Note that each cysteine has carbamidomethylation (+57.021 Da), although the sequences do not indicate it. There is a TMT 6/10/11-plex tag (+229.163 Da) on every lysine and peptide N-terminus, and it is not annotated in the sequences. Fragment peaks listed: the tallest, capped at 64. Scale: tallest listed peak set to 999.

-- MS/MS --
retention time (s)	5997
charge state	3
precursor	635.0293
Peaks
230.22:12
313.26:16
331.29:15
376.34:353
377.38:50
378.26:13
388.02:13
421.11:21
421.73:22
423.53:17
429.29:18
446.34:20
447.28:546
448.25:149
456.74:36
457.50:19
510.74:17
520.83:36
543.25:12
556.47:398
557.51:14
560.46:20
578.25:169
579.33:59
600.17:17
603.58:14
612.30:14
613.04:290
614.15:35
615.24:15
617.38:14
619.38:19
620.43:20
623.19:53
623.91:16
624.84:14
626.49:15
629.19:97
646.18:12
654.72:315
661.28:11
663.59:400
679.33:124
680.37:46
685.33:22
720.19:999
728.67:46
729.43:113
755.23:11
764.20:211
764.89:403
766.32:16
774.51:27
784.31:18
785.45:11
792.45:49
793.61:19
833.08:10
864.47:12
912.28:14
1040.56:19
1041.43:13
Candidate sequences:
1) TPQEVGAQALTMAK, very high, 99%
Mods: only the fixed ones; Formula: C77[13C]8H145N19[15N]2O25S; Bond coverage: 9 of 13; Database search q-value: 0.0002; From protein: Pre-mRNA-splicing factor SYF1 (PAPYR_5977, A0ABQ8ULS6); Neutral mass: 1902.066 Da; Order not shown by the fragments: T1-E4, G6-A7
Peaks accounted for:
* 376.34 = y1
* 377.38 = y1 isotope
* 447.28 = y2
* 448.25 = y2 isotope
* 456.74 = b7 2+
* 520.83 = b8 2+
* 556.47 = b9 2+
* 560.46 = y9 2+
* 578.25 = y3
* 579.33 = y3 isotope
* 613.04 = b10 2+
* 629.19 = prec-H2O 3+
* 663.59 = b11 2+
* 679.33 = y4
* 680.37 = y4 isotope
* 685.33 = b4
* 720.19 = b12-H2O 2+
* 764.89 = b13 2+
* 774.51 = y5-H2O
* 792.45 = y5
* 793.61 = y5 isotope

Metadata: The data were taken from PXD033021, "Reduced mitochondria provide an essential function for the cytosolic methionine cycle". Organism(s): Paratrimastix pyriformis. Sample conditions: material: cells; tmt channels: differential centrifugation subcellular fractions (LOPIT). Proteolysis: trypsin. Mass spectrometer Orbitrap Fusion, fragmentation CID. Expect fragment mass errors of up to 0.5 m/z.